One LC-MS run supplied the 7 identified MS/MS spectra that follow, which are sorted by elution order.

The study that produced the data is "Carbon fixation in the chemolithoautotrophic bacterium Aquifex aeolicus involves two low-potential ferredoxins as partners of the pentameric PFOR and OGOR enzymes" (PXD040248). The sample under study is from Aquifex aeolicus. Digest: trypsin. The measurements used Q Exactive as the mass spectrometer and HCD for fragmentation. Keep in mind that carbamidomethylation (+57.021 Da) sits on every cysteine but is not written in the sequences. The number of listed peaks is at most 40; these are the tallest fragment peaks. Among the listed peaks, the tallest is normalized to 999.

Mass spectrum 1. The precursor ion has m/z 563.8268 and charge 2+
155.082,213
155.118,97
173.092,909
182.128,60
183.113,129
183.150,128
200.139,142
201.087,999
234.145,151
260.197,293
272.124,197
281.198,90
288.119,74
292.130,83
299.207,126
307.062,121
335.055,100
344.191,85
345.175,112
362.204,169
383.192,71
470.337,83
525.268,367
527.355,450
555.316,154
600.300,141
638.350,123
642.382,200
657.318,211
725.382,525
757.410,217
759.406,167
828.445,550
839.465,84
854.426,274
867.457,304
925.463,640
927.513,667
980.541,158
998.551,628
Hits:
1. KAVADDGPILK (firm, 99%)
Backbone bonds with an ion: 9 of 10
Labelled peaks: 155.082 (int(GP)) | 182.128 (b2-H2O) | 183.113 (b2-NH3) | 200.139 (b2) | 260.197 (y2) | 281.198 (b3-H2O) | 299.207 (b3) | 383.192 (int(DGPI)) | 470.337 (y4) | 527.355 (y5) | 555.316 (precursor-NH3++) | 600.300 (b6) | 642.382 (y6) | 657.318 (b7) | 757.410 (y7) | 828.445 (y8) | 839.465 (a9) | 867.457 (b9) | 927.513 (y9) | 980.541 (b10) | 998.551 (y10)
Probably co-isolated: AEAESLYQSK [z=2] - 201.087 (b2) | 234.145 (y2) | 272.124 (b3) | 362.204 (y3) | 525.268 (y4) | 638.350 (y5) | 725.382 (y6) | 854.426 (y7) | 925.463 (y8)

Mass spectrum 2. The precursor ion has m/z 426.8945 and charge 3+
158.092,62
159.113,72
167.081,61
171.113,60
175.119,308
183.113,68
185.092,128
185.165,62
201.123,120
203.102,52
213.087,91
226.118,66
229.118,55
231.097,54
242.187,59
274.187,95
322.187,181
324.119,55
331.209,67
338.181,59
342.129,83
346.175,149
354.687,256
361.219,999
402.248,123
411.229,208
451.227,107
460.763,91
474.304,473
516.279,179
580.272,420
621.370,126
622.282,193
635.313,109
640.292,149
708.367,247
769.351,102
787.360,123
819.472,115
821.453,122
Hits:
1. ESDKPTFISVR (firm, 99%)
Backbone bonds with an ion: 6 of 10
Labelled peaks: 158.092 (y1-NH3) | 175.119 (y1) | 183.113 (int(IS-H2O)) | 201.123 (int(IS)) | 274.187 (y2) | 346.175 (int(PTF)) | 361.219 (y3) | 474.304 (y4) | 621.370 (y5) | 640.292 (b6-H2O) | 787.360 (b7-H2O) | 819.472 (y7)

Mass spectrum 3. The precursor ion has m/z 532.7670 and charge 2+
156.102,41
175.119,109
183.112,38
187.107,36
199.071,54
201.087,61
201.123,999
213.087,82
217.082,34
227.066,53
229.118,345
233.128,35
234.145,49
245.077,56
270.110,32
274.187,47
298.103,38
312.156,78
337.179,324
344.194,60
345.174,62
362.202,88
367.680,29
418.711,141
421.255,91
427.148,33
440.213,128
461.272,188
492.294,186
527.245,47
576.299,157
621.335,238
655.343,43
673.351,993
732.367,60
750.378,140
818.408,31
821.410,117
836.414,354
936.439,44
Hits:
1. DIYPDVQSK (firm, 99%)
Backbone bonds with an ion: 6 of 8
Labelled peaks: 201.123 (a2) | 213.087 (int(PD)) | 229.118 (b2) | 234.145 (y2) | 312.156 (int(PDV)) | 337.179 (y6++) | 344.194 (y3-H2O) | 345.174 (y3-NH3) | 362.202 (y3) | 418.711 (y7++) | 440.213 (int(PDVQ)) | 461.272 (y4) | 527.245 (int(PDVQS)) | 576.299 (y5) | 655.343 (y6-H2O) | 673.351 (y6) | 818.408 (y7-H2O) | 836.414 (y7)

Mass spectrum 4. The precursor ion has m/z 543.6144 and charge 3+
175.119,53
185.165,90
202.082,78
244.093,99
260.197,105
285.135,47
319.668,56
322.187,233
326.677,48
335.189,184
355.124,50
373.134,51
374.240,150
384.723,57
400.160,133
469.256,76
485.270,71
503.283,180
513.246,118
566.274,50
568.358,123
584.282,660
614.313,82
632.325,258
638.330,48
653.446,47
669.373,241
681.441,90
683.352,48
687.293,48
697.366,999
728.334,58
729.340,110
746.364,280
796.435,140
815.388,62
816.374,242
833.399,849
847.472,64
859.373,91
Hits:
1. ALHFDLVSNEENLK (firm, 99%)
Backbone bonds with an ion: 10 of 13
Labelled peaks: 202.082 (int(SN)) | 244.093 (int(NE)) | 260.197 (y2) | 285.135 (int(HF)) | 322.187 (b3) | 355.124 (int(NEE-H2O)) | 373.134 (int(NEE)) | 374.240 (y3) | 400.160 (int(HFD)) | 469.256 (b4) | 485.270 (y4-H2O) | 503.283 (y4) | 513.246 (int(LHFD)) | 566.274 (b5-H2O) | 584.282 (b5) | 614.313 (y5-H2O) | 632.325 (y5) | 669.373 (a6) | 697.366 (b6) | 729.340 (y6-NH3) | 746.364 (y6) | 796.435 (b7) | 815.388 (y7-H2O) | 816.374 (y7-NH3) | 833.399 (y7)

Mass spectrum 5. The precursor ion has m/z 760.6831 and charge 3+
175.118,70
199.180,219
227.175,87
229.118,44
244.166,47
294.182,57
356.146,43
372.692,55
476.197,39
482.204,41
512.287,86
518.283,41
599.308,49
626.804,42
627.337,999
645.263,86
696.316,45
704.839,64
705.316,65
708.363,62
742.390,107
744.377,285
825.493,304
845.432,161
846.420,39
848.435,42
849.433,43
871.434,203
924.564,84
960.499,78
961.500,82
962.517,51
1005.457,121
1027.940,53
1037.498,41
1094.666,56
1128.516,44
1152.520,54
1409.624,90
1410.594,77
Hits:
1. LLESGHAYPCFCTPEELEK (good, 90%)
Backbone bonds with an ion: 8 of 18
Labelled peaks: 199.180 (a2) | 227.175 (b2) | 356.146 (int(PEE)) | 372.692 (y6++) | 518.283 (y4) | 705.316 (y11++) | 708.363 (b7) | 744.377 (y6) | 845.432 (y7) | 871.434 (b8) | 1005.457 (y8) | 1128.516 (b10) | 1152.520 (y9) | 1409.624 (y11)

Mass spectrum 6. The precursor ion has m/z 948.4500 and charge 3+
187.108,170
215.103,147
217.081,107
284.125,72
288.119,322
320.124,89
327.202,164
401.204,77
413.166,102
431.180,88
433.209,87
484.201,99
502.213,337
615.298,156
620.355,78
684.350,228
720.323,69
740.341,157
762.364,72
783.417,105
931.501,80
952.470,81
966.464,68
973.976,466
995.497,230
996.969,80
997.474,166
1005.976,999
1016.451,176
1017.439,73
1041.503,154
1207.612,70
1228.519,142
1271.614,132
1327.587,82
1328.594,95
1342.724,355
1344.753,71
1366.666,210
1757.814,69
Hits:
1. DVSEAIFAPPNCTAVFEPDVPHM[Oxidation]GVK (good, 90%)
Backbone bonds with an ion: 10 of 25
Labelled peaks: 187.108 (a2) | 215.103 (b2) | 217.081 (int(SE)) | 284.125 (b3-H2O) | 288.119 (int(SEA)) | 401.204 (int(SEAI)) | 413.166 (b4-H2O) | 431.180 (b4) | 433.209 (y4-NH3) | 484.201 (b5-H2O) | 502.213 (b5) | 615.298 (b6) | 620.355 (y6-CH4SO) | 684.350 (y6) | 762.364 (b7) | 783.417 (y7) | 931.501 (y9-CH4SO) | 973.976 (y18-CH4SO++) | 995.497 (y9) | 996.969 (y18-H2O++) | 997.474 (y18-H2O++ 13C) | 1005.976 (y18++) | 1041.503 (y19++) | 1207.612 (y11-CH4SO) | 1271.614 (y11)

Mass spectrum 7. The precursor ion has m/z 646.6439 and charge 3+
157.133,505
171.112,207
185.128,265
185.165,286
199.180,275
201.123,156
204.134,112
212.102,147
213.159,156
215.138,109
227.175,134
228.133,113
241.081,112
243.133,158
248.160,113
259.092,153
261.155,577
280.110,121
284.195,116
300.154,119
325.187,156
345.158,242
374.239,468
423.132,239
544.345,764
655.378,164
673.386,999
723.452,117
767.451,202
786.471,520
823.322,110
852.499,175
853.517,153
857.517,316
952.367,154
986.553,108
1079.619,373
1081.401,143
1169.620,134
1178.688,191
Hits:
1. AICFDSEEEAIEGILGGK (firm, 99%)
Backbone bonds with an ion: 10 of 17
Labelled peaks: 157.133 (a2) | 185.128 (b2) | 199.180 (int(IL-CO)) | 204.134 (y2) | 215.138 (int(IE-CO)) | 227.175 (int(IL)) | 241.081 (int(EE-H2O)) | 243.133 (int(IE)) | 259.092 (int(EE)) | 261.155 (y3) | 284.195 (int(GIL)) | 300.154 (int(IEG)) | 345.158 (b3) | 374.239 (y4) | 423.132 (int(CFD)) | 544.345 (y6) | 655.378 (y7-H2O) | 673.386 (y7) | 786.471 (y8) | 823.322 (b7) | 952.367 (b8) | 986.553 (y10)
Probably co-isolated: GLGSSATAIVGGIEAALALHK [z=3] - 171.112 (b2) | 228.133 (b3) | 723.452 (y7) | 1079.619 (y11) | 1178.688 (y12)